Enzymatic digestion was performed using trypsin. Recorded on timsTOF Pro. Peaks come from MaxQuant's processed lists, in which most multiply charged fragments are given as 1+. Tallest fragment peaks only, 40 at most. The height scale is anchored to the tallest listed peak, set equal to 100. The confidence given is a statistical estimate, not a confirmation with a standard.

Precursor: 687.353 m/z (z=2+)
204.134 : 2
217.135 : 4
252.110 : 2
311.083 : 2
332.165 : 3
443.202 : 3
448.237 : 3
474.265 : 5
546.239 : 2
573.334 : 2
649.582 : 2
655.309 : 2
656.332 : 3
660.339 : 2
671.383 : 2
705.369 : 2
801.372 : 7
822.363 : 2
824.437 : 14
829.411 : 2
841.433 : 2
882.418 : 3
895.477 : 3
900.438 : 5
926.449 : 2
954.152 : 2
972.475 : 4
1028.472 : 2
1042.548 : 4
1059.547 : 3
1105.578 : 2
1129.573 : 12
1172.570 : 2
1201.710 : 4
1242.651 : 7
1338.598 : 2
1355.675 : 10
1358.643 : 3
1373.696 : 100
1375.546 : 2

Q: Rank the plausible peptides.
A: MISFAHNVAAQGK (99%)

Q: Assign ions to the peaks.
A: y2 204.134, y5 474.265, y6 573.334, y8 824.437, y9 895.477, y9++ 448.237, y10 1042.548, y11 1129.573, y12 1242.651, b3 332.165, b7 801.372, b8 900.438, b8-H2O 882.418, a2 217.135, parent 1373.696, int(SFAH) 443.202

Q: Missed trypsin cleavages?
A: It has none.

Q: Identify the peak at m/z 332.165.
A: At m/z 332.165 the ion is b3, which denotes the first 3 residues (MIS), charge 1+.

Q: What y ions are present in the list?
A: y2, y5, y6, y8, y9, y10, y11 and y12.